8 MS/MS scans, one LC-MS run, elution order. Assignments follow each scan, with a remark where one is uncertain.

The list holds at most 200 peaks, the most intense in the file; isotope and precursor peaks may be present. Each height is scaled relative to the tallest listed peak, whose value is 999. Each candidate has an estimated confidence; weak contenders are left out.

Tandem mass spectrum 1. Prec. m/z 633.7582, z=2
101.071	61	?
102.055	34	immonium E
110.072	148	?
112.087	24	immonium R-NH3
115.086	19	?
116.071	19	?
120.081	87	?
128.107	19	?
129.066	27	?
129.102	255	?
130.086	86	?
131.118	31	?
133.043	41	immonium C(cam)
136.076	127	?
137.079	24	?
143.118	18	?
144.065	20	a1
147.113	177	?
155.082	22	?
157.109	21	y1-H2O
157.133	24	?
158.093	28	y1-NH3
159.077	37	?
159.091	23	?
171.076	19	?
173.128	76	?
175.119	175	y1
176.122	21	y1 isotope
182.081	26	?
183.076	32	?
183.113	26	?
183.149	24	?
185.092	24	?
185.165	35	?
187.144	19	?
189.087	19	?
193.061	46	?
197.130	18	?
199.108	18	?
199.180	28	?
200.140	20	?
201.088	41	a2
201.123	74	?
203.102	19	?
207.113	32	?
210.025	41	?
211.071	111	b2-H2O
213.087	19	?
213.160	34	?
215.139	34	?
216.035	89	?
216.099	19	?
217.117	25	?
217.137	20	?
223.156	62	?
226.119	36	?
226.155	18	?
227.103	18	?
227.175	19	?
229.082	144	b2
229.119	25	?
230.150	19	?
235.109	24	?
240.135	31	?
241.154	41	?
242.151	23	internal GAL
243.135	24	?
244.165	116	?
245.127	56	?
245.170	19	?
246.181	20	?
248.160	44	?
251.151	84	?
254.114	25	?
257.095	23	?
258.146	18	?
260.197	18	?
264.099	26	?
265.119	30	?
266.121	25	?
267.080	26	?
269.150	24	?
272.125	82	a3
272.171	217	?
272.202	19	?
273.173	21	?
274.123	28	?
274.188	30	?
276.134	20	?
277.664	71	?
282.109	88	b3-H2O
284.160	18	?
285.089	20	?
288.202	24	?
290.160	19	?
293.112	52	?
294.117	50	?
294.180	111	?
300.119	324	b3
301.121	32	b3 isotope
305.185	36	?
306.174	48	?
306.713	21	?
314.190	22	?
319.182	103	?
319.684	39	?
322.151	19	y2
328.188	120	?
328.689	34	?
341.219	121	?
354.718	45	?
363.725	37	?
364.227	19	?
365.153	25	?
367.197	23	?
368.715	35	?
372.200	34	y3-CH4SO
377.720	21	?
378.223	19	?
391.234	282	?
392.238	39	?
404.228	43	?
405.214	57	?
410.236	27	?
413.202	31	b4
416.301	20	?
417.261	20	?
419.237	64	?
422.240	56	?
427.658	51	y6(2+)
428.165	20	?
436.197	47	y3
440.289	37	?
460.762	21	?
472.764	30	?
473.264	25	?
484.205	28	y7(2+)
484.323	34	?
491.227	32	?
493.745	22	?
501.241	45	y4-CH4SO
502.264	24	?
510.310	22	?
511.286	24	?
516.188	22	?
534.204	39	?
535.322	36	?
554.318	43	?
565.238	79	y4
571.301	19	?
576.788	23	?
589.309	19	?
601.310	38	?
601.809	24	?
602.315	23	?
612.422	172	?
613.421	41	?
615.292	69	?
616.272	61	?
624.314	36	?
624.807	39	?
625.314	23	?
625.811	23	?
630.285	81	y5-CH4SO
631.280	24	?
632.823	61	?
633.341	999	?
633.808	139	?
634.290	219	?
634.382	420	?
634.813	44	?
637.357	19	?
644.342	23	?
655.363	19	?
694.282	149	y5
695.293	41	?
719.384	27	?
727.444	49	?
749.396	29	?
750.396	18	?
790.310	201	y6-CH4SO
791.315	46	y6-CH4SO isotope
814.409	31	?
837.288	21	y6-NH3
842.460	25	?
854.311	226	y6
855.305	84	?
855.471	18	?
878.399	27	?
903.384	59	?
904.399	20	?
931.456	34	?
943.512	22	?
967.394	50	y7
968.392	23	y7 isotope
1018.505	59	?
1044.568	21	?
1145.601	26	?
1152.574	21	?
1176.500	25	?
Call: [Acetyl]-EGALC[Carbamidomethyl]EENM[Oxidation]R
Probability: 0.75

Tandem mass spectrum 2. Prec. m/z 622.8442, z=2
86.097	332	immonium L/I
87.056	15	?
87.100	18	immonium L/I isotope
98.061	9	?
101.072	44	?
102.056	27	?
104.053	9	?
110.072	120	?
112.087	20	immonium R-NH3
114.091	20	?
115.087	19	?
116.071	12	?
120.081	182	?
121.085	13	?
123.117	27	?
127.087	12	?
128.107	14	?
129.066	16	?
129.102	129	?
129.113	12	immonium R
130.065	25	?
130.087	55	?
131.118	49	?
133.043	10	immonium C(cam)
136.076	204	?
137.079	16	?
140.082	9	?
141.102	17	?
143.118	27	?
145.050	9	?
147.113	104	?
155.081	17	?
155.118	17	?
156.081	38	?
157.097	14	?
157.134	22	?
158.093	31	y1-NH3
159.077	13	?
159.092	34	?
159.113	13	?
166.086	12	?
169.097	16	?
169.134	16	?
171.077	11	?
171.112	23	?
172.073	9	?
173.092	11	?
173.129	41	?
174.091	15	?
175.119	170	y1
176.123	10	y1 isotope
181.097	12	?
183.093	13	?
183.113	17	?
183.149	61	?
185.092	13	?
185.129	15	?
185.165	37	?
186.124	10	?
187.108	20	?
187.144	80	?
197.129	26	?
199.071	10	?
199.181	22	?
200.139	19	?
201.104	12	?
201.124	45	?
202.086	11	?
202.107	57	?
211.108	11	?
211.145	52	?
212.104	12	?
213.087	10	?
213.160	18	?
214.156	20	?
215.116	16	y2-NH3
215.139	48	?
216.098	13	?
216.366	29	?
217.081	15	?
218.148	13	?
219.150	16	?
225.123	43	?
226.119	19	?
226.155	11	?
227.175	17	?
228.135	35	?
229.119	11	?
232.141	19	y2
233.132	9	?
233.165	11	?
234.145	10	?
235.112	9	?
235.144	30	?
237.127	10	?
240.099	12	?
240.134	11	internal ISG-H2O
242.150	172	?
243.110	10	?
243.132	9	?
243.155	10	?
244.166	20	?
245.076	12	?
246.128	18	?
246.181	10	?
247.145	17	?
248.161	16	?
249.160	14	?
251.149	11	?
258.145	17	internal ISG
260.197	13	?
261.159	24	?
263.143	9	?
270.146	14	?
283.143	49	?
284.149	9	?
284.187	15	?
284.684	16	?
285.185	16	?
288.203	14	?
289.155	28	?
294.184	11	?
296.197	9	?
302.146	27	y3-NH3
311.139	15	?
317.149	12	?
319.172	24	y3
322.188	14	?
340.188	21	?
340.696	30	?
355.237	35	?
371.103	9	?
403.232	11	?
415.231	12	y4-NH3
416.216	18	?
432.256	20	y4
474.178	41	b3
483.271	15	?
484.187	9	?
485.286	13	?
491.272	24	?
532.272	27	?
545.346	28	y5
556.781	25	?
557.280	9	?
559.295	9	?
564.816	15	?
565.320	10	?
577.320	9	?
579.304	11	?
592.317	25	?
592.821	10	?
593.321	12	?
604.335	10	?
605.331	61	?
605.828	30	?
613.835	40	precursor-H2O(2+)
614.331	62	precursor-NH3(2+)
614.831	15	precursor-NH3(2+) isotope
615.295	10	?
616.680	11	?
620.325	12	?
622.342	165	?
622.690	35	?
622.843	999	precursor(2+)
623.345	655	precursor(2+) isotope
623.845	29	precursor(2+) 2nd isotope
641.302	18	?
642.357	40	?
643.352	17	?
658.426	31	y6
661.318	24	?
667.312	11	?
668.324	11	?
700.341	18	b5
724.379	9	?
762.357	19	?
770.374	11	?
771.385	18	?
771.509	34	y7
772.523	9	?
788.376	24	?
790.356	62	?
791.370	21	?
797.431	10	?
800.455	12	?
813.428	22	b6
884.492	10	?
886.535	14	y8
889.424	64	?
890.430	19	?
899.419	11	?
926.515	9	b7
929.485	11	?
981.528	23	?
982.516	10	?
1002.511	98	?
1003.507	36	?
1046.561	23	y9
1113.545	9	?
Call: [Acetyl]-RC[Carbamidomethyl]DIIIISGR
Probability: 0.85

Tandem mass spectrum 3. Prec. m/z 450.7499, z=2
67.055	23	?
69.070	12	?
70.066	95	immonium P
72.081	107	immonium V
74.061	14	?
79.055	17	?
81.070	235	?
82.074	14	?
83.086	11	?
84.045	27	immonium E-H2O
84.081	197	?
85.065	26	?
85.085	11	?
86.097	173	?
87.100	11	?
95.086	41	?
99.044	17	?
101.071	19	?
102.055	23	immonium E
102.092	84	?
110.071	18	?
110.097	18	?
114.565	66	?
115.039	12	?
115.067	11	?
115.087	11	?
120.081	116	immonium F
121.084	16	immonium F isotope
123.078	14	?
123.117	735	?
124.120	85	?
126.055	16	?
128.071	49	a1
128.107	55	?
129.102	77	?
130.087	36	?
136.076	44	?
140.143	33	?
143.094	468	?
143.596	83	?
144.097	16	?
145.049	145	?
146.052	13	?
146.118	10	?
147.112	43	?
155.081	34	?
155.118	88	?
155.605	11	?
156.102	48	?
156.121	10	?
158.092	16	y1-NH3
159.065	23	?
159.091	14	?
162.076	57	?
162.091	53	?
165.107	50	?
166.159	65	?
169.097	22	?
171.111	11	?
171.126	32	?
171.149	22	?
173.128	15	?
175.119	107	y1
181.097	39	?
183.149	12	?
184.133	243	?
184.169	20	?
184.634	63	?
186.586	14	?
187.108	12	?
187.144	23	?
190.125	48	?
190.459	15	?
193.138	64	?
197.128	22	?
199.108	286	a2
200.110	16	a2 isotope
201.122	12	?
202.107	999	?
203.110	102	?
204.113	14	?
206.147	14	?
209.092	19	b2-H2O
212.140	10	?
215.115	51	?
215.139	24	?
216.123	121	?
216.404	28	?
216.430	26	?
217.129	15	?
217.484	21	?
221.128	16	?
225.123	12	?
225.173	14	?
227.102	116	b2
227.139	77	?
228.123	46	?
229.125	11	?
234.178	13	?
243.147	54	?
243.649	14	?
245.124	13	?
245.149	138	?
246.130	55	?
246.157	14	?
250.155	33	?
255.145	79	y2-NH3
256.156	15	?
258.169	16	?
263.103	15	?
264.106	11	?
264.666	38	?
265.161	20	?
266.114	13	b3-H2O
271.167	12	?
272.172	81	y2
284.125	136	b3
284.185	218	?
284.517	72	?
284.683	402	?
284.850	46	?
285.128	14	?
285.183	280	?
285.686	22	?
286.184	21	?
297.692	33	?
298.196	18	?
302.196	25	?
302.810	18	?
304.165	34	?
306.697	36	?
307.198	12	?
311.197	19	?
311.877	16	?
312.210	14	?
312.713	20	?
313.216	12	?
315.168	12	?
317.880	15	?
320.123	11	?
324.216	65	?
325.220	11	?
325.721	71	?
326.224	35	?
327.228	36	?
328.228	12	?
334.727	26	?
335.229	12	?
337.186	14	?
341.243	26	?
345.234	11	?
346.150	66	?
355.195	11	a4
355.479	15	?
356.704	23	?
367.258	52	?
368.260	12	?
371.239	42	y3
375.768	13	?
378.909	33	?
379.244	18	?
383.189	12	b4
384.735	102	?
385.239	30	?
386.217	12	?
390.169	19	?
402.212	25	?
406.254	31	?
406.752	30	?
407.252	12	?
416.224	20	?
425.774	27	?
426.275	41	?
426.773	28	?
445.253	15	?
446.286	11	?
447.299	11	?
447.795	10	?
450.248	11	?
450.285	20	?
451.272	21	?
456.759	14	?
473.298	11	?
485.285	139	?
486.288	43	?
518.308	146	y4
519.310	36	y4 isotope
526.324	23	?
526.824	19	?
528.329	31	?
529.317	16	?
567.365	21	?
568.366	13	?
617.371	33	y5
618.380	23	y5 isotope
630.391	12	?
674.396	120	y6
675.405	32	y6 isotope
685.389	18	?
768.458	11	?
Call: [Delta:H(2)C(2)]-EAGVFVPR
Probability: 0.70

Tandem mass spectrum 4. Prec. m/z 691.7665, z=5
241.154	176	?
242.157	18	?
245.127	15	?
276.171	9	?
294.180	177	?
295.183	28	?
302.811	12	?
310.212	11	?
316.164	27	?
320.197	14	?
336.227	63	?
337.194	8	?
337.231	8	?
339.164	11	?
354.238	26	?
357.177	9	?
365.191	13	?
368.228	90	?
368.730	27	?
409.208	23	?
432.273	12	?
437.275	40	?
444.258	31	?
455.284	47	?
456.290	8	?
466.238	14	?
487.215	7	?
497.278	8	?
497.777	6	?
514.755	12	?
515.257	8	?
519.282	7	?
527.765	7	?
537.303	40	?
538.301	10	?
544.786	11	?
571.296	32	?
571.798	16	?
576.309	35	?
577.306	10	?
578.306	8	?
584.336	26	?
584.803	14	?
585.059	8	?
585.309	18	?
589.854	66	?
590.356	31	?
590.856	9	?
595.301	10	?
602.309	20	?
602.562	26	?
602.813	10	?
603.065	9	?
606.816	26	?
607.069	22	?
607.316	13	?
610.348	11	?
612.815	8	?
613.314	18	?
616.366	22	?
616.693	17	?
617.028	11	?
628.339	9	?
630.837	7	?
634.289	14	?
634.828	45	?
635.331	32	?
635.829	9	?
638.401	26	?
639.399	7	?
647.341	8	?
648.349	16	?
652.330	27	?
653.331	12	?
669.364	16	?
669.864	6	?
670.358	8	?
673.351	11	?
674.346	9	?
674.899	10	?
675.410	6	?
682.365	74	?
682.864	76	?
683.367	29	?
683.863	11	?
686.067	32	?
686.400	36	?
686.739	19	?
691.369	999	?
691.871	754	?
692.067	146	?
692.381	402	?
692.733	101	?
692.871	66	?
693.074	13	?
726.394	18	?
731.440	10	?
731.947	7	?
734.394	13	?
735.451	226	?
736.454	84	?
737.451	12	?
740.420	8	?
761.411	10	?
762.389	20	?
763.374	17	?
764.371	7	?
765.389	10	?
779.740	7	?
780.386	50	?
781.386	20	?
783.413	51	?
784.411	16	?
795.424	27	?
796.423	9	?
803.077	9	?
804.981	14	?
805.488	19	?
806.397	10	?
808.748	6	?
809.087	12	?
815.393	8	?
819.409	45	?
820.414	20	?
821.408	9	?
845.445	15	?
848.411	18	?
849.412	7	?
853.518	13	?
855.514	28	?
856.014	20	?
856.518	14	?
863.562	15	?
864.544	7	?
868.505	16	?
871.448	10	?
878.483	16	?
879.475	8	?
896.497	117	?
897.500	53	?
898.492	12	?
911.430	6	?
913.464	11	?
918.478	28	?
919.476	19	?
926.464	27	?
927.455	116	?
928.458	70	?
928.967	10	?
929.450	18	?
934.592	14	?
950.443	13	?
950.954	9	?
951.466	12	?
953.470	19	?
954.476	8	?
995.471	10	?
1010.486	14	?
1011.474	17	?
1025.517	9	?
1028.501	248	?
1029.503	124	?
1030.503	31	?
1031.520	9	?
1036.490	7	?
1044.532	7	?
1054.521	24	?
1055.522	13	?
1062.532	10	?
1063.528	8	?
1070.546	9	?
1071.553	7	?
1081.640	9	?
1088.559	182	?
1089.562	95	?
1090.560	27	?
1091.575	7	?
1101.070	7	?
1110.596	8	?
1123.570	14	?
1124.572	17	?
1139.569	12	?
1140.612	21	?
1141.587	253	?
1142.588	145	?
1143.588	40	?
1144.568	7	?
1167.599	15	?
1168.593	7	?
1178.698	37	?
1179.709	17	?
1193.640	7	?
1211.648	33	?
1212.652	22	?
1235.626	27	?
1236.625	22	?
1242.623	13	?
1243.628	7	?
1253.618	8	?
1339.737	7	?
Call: no reliable match

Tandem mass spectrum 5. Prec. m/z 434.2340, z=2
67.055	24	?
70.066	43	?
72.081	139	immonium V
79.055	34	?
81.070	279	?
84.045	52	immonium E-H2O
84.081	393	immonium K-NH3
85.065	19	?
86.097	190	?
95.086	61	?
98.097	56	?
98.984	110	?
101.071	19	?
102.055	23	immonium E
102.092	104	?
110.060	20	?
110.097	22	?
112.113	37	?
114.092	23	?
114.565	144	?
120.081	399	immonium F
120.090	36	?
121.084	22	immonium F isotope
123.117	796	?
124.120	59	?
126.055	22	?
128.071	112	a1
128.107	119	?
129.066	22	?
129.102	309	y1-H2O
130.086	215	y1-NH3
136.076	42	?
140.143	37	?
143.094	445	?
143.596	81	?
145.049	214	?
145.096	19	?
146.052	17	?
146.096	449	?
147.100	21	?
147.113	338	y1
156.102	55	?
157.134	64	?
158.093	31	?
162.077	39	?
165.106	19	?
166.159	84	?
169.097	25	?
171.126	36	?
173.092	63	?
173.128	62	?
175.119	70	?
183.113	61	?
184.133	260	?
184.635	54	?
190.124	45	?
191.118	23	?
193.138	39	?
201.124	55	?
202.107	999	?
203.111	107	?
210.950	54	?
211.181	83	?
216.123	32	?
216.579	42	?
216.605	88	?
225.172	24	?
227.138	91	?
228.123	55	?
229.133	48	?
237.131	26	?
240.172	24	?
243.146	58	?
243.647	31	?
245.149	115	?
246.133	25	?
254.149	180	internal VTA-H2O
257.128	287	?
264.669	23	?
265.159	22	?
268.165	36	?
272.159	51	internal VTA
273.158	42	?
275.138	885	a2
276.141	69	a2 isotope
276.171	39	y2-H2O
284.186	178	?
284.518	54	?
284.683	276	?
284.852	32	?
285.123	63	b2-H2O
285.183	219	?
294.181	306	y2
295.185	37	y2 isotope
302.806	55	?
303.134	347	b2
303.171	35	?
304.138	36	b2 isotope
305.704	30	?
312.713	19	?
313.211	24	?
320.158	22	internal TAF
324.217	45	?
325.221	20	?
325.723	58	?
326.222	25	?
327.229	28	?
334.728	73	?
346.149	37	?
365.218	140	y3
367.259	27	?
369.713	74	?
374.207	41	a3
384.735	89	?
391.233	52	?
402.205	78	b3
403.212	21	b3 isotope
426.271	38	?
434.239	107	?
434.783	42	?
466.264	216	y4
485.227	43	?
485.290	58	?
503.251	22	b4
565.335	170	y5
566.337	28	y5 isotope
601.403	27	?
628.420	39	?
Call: [Delta:H(2)C(2)]-EFVTAFK
Probability: 0.70

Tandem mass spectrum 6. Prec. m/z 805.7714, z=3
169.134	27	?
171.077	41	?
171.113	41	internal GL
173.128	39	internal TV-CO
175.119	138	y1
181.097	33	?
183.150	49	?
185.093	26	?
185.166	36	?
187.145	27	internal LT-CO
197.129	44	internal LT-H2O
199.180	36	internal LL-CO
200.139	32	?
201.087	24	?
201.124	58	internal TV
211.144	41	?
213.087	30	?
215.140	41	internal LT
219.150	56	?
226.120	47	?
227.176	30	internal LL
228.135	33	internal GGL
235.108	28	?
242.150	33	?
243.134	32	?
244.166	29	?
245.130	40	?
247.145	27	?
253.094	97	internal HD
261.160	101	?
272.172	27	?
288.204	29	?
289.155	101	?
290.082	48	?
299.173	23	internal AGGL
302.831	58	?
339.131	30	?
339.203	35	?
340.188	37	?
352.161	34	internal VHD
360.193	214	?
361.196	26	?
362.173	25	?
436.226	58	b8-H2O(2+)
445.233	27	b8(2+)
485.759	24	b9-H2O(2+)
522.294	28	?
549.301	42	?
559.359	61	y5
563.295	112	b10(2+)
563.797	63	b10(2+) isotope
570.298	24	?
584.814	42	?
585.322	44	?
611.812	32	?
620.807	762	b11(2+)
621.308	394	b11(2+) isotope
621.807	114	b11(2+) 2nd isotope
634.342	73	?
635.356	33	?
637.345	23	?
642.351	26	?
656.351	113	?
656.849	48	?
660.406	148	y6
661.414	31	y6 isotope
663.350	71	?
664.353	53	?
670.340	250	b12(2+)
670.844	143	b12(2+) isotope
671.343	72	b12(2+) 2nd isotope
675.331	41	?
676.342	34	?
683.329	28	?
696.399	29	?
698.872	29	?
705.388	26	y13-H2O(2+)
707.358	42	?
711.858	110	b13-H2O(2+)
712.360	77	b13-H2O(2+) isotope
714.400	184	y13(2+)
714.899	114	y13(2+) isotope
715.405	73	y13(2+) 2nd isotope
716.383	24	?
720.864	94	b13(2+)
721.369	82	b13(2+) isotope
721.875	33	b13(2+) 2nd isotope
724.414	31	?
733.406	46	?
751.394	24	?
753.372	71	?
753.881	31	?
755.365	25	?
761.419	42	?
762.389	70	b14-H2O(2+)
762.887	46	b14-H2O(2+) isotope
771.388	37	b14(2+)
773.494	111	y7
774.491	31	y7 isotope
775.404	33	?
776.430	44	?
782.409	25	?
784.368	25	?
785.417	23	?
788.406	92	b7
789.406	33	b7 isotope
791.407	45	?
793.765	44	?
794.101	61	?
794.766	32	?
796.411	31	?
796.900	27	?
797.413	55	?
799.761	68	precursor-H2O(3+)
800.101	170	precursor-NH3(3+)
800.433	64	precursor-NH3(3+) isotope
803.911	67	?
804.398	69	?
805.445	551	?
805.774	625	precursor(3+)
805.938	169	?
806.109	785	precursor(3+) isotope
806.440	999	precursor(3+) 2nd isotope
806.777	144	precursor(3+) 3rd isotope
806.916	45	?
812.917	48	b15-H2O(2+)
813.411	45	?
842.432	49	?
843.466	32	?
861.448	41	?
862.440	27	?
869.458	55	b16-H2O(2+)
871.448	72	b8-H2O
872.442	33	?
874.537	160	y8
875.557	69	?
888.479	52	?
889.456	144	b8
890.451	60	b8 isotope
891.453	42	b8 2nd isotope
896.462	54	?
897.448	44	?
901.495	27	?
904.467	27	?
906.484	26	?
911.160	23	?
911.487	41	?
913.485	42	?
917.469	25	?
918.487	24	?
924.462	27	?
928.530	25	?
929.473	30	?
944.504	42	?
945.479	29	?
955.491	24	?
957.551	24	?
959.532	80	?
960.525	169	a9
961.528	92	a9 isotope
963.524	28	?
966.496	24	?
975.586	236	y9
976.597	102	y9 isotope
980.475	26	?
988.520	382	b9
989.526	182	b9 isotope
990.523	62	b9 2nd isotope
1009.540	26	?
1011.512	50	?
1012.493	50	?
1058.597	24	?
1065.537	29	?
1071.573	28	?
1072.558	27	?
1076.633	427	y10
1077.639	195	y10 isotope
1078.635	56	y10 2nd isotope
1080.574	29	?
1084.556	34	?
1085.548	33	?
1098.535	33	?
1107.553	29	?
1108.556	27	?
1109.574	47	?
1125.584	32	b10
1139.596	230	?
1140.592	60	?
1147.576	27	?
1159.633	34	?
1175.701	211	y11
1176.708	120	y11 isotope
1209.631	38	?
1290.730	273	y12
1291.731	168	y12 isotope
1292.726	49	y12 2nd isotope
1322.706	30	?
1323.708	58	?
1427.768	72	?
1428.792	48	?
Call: [Acetyl]-RYQAGGLTVHDVTTTLTSLLAR
Probability: 0.65

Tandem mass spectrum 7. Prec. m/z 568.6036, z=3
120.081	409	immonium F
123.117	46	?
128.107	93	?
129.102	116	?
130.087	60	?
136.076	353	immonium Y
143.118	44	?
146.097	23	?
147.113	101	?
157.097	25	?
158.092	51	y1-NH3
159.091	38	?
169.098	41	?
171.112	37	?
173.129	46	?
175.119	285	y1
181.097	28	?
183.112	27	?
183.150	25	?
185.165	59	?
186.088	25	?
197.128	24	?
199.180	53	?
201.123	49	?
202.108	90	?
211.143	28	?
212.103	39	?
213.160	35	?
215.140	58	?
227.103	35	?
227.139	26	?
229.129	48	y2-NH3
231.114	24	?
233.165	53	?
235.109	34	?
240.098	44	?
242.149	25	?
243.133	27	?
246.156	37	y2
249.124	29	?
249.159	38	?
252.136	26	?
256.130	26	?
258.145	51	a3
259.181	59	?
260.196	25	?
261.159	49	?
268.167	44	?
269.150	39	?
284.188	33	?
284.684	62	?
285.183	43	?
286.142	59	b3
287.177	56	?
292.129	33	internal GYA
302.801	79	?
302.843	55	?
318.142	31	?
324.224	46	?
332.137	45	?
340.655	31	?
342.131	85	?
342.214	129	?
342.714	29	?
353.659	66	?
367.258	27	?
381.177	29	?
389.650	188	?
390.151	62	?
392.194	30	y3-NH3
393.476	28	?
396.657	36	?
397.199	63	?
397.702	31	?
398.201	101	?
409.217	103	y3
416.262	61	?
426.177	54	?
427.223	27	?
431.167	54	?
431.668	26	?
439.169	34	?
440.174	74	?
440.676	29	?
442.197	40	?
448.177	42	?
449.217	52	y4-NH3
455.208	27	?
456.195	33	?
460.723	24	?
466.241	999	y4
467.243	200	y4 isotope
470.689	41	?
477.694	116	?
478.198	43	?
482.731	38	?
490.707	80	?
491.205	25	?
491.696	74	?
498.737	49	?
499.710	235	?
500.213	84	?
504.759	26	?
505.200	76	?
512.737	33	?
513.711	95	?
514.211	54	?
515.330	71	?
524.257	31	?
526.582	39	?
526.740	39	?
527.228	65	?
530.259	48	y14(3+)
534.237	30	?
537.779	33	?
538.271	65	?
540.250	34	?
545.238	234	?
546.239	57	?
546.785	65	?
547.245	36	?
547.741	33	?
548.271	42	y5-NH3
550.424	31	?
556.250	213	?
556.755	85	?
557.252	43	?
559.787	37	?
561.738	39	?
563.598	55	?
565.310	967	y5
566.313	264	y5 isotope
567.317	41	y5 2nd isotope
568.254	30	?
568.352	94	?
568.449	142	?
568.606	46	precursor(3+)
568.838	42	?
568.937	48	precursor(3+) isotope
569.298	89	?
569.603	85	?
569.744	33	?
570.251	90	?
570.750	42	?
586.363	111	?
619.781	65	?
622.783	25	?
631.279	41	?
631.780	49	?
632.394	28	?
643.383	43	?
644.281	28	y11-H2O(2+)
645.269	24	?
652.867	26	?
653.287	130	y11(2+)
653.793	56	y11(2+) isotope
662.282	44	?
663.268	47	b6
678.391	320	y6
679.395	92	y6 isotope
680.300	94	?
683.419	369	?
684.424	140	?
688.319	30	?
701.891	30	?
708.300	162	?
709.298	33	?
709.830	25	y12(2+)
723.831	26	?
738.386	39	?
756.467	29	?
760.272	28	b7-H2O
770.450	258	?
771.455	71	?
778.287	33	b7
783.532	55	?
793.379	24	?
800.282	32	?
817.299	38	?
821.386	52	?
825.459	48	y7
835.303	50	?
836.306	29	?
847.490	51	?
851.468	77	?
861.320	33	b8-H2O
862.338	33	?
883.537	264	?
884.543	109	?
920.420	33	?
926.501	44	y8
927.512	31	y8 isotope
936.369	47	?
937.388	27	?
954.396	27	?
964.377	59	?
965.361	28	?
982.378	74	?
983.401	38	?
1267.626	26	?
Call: DGLLPEDTFIVGYAR, carrying a calcium ion in place of two protons (+37.947 Da) at an undetermined site
Probability: 0.90

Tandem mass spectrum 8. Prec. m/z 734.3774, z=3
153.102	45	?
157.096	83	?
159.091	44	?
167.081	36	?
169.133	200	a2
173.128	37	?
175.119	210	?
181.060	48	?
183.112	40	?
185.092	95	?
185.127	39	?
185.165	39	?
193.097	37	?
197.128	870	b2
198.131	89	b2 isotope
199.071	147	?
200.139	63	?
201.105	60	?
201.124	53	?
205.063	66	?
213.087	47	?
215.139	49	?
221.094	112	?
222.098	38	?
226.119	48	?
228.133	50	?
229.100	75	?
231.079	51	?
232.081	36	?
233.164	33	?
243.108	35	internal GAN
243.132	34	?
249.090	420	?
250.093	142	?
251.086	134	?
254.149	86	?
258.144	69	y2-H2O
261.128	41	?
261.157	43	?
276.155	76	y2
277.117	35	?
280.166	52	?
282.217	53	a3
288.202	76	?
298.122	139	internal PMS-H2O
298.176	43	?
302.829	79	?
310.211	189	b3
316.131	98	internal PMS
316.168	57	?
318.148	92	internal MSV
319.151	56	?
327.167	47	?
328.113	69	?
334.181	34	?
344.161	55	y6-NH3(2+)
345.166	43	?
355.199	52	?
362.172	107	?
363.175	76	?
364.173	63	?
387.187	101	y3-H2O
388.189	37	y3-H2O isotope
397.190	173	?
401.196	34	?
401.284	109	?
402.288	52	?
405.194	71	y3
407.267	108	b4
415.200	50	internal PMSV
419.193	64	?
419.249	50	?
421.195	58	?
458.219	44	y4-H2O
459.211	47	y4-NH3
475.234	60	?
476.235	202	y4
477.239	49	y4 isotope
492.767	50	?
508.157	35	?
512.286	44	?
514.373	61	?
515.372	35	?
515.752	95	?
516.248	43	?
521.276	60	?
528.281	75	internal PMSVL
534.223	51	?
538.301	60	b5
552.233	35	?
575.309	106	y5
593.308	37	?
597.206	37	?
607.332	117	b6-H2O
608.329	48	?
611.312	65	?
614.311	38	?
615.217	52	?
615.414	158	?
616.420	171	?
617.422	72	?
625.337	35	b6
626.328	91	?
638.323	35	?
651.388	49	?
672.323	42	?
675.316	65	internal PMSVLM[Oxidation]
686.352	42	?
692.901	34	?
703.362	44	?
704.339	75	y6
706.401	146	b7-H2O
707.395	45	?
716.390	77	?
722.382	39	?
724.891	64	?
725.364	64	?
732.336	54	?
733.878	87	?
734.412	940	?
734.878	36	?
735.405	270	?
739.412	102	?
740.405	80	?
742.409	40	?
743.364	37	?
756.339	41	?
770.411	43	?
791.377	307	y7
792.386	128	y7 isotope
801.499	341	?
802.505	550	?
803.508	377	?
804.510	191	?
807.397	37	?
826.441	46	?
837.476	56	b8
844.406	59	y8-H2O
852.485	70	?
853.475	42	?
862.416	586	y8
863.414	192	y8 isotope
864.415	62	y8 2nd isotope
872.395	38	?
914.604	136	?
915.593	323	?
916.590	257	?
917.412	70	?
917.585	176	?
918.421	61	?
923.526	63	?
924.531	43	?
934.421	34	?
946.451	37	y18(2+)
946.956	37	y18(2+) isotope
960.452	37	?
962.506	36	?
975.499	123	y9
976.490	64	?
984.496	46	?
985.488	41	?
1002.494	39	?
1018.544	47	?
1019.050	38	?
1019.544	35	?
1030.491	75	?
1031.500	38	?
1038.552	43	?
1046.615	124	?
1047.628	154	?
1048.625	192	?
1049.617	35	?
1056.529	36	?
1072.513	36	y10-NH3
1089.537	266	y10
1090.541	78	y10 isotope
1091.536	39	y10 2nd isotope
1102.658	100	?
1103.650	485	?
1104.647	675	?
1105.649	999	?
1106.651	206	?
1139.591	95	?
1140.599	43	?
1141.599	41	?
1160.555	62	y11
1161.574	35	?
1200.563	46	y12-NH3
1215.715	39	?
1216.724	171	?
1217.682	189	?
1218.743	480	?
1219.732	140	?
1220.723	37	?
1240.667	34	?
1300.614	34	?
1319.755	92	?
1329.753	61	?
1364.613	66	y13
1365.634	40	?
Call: [Delta:H(2)C(2)]-LGIPMSVLM[Oxidation]GANIASEVAEEK
Probability: 0.85

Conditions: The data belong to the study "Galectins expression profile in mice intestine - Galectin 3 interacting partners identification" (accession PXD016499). Organism(s): Mus musculus. Sample conditions: strain: C57BL/6; material: jejunum enterocytes. Digested with trypsin. Fragmented using HCD.